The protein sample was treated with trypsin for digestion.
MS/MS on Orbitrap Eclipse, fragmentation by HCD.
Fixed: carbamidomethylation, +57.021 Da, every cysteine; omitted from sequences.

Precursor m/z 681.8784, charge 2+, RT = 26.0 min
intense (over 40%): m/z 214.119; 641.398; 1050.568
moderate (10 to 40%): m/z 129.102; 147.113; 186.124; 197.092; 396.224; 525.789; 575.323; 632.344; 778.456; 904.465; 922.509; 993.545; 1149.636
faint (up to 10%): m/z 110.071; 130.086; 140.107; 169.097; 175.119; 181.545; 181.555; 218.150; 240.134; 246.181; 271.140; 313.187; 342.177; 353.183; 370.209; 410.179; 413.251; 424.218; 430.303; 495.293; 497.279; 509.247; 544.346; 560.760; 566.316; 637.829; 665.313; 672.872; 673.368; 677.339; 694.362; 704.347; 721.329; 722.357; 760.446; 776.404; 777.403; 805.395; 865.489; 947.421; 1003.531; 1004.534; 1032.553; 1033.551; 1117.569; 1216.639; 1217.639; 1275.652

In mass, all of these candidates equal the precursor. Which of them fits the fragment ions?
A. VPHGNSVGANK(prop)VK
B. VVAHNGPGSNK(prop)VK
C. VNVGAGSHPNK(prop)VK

VNVGAGSHPNK(prop)VK, choice C. b and y ions matched to peaks: 7 for A, 7 for B and 21 for C.

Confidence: probable, 90%
Ions assigned:
y1+	147.11
y2+	246.18
y3+	430.30
y4+	544.35
y5+	641.40
y6+	778.46
y7+	865.49
y8+	922.51
y9+	993.55
y9++	497.28
y10+	1050.57
y10++	525.79
y11+	1149.64
y11++	575.32
y12++	632.34
b2+	214.12
b3+	313.19
b4+	370.21
b8+	722.36
b11+	1117.57
b12+	1216.64
y1-H2O+	129.10
y1-NH3+	130.09
y10-H2O+	1032.55
y10-NH3+	1033.55
y11-H2O++	566.32
b2-NH3+	197.09
b4-NH3+	353.18
b5-NH3+	424.22
b8-H2O+	704.35
a2+	186.12
a8+	694.36
parent-H2O++	672.87
parent-NH3++	673.37
internal NVG	271.14
internal NVGA	342.18
internal PNK(prop)	396.22
internal PNK(prop)V	495.29
immonium H	110.07
b12+ iso1	1217.64